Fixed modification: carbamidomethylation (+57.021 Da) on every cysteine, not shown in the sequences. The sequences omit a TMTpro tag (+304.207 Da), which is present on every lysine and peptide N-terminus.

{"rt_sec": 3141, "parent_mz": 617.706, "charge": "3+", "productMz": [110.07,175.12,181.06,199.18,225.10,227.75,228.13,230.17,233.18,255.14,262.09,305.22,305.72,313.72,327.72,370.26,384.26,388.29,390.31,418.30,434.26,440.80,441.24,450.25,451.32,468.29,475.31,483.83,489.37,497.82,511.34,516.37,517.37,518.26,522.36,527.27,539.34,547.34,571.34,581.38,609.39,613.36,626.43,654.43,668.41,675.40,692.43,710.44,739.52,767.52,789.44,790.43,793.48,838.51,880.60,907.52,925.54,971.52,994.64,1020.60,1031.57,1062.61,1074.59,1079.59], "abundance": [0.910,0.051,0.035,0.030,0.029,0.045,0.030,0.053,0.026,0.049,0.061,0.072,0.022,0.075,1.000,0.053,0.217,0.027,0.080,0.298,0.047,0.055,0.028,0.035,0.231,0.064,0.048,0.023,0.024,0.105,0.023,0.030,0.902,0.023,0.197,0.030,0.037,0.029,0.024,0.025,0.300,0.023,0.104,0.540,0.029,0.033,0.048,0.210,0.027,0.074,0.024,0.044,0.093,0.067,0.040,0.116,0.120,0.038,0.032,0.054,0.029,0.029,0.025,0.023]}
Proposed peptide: IVHILNM[Oxidation]TSAK [confident]
Modified residues: oxidation on M7
Chemical formula: C70[13C]14H145N17[15N]4O22S
Theoretical neutral mass: 1850.0945 Da
Share of listed intensity explained: 81%
Bond coverage: 10 of 10
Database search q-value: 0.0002
Taxon: Homo sapiens
Annotation: 110.07 = imm H, 228.13 = int. LN, 262.09 = int. NM[Oxidation], 305.22 = tag ion, 327.72 = b3^2, 384.26 = b4^2, 390.31 = a1, 418.30 = b1, 440.80 = b5^2, 451.32 = y1, 489.37 = a2, 497.82 = b6^2, 517.37 = b2, 522.36 = y2, 571.34 = b7^2, 609.39 = y3, 626.43 = a3, 654.43 = b3, 692.43 = y4-H2O, 710.44 = y4, 739.52 = a4, 767.52 = b4, 793.48 = y5-CH4SO, 880.60 = b5, 907.52 = y6-CH4SO, 971.52 = y6, 994.64 = b6, 1020.60 = y7-CH4SO

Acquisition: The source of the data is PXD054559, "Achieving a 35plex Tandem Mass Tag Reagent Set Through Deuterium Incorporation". Sample from Homo sapiens. Conditions of this sample: material: cells. Proteins were cut into peptides with trypsin. The fragmentation method was HCD.